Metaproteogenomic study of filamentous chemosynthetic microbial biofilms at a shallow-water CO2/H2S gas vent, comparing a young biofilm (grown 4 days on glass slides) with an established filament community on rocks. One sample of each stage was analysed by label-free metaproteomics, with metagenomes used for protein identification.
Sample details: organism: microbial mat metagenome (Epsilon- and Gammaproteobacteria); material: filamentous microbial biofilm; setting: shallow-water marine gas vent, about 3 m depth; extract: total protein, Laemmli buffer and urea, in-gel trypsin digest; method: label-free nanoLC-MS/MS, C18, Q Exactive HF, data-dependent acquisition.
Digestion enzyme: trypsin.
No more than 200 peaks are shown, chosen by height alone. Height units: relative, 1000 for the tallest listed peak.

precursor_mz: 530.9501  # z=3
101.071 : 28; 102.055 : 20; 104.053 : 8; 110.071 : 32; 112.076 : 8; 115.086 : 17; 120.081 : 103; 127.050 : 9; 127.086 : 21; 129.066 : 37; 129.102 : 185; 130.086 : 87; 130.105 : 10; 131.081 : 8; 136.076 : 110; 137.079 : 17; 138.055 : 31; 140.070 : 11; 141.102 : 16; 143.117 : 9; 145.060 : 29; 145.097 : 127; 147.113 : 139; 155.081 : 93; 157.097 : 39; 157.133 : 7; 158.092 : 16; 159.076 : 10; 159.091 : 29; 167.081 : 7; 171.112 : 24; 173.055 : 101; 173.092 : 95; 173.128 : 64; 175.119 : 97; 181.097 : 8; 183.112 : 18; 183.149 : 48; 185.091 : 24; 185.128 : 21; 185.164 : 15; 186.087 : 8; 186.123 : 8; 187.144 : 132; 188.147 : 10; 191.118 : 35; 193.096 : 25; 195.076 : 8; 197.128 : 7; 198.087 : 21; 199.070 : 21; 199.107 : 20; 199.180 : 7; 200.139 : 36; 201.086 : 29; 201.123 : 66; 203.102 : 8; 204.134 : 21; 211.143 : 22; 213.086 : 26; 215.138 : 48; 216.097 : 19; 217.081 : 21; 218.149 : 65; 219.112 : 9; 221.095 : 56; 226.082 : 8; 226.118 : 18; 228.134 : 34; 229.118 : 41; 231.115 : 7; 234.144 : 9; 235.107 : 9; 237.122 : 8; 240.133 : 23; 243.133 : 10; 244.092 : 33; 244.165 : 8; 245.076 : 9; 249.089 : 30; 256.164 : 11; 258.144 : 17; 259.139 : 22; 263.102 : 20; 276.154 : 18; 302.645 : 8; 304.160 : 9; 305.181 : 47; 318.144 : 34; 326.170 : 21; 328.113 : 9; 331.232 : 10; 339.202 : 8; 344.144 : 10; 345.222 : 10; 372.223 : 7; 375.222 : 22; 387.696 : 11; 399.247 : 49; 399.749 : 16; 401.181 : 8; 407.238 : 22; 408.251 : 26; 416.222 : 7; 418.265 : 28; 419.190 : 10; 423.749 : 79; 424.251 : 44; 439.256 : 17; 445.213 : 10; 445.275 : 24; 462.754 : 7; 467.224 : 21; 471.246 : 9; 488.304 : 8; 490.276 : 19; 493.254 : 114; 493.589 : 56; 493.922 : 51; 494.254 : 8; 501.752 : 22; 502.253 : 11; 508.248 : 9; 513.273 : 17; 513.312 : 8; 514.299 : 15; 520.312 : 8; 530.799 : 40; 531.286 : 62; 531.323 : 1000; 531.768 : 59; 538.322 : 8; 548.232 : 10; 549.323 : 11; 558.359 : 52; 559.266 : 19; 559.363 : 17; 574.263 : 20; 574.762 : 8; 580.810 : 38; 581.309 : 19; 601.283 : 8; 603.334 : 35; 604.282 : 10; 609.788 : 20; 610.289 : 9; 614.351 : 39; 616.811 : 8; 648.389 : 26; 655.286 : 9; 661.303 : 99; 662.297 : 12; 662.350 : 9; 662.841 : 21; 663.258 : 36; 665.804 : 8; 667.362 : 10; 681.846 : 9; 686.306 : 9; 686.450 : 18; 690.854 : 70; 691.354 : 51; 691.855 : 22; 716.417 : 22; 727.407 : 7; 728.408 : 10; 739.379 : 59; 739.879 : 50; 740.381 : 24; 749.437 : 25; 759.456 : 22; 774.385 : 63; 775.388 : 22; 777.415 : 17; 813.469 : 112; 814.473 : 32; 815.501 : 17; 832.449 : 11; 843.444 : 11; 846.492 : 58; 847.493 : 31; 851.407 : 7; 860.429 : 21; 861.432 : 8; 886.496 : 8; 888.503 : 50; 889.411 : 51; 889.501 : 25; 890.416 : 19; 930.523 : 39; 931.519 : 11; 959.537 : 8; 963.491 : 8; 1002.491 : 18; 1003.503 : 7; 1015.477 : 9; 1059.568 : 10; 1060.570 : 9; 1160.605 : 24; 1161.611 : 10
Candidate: IPGYTEDEKLNIAK
Confidence in the match: 99%
Precursor mass error: -1.0 ppm
Cleavages seen: 12 of 13
Residues whose order the peaks leave open: G3-Y4
Fragment annotation:
| m/z | ion |
|---|---|
| 102.06 | imm. E |
| 129.10 | y1-H2O |
| 130.09 | y1-NH3 |
| 130.11 | y1-H2O M+1 |
| 136.08 | imm. Y |
| 137.08 | imm. Y M+1 |
| 147.11 | y1 |
| 183.15 | a2 |
| 200.14 | y2-H2O |
| 201.12 | y2-NH3 |
| 211.14 | b2 |
| 218.15 | y2 |
| 318.14 | internal PGY |
| 331.23 | y3 |
| 399.25 | y7-H2O^2+ |
| 399.75 | y7-H2O^2+ M+1 |
| 408.25 | y7^2+ |
| 419.19 | internal PGYT |
| 445.28 | y4 |
| 493.25 | y13^3+ |
| 493.59 | y13^3+ M+1 |
| 493.92 | y13^3+ M+2 |
| 494.25 | y13^3+ M+3 |
| 548.23 | internal PGYTE |
| 558.36 | y5 |
| 559.36 | y5 M+1 |
| 580.81 | y10^2+ |
| 581.31 | y10^2+ M+1 |
| 663.26 | internal PGYTED |
| 681.85 | y12-H2O^2+ |
| 686.45 | y6 |
| 690.85 | y12^2+ |
| 691.35 | y12^2+ M+1 |
| 691.86 | y12^2+ M+2 |
| 739.38 | y13^2+ |
| 739.88 | y13^2+ M+1 |
| 740.38 | y13^2+ M+2 |
| 815.50 | y7 |
| 930.52 | y8 |
| 931.52 | y8 M+1 |
| 1015.48 | b9-H2O |
| 1059.57 | y9 |
| 1060.57 | y9 M+1 |
| 1160.61 | y10 |
| 1161.61 | y10 M+1 |
Further peaks fit a co-eluting peptide: DGAETDLDLGHYER [z=3] - b2 173.06, y1 175.12, b3 244.09, y2 304.16, y3 467.22, y4 604.28, y5 661.30, y6 774.39, y7 889.41, y8 1002.49